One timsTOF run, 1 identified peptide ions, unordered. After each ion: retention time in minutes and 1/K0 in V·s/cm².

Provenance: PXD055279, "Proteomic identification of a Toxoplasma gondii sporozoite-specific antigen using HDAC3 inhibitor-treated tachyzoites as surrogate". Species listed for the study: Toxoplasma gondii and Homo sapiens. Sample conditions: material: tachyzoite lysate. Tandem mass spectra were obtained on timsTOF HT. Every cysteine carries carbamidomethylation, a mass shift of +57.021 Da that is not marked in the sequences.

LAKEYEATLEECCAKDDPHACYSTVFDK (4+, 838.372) RT 9.5 min; 1/K0 = 1.038